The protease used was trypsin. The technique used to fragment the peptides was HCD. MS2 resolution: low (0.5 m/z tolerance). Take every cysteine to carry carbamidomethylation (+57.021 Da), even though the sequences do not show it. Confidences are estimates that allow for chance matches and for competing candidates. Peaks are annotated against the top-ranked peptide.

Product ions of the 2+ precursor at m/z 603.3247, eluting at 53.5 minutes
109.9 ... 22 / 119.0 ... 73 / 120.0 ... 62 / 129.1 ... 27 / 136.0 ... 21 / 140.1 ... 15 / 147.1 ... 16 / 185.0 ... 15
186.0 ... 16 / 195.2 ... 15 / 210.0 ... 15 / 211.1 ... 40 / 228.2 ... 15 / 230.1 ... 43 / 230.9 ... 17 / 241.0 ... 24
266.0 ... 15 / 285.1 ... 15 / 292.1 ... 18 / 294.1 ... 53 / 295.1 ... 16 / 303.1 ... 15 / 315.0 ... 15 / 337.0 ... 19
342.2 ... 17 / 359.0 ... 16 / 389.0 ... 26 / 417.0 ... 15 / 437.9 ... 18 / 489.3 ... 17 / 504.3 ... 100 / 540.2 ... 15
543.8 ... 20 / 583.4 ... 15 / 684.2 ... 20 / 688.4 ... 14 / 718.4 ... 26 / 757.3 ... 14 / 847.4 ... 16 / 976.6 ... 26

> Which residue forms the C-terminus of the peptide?
Lysine, symbol K.

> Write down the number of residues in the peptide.
Residue count: 10.

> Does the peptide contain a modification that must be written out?
No reportable modification.

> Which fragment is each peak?
147.1 [y1 +K] | 294.1 [y2 +F] | 504.3 [y4 +PL] | 303.1 [y5^2+ +T] | 718.4 [y6 +L] | 847.4 [y7 +E] | 976.6 [y8 +E] | 230.1 [b2 +TQ] | 129.1 [y1-18] | 342.2 [b3-17] | 684.2 [b6-18] | 120.0 [immonium F]

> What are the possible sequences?
TQEELTPLFK
Confidence in the match: very strong

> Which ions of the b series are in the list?
b2.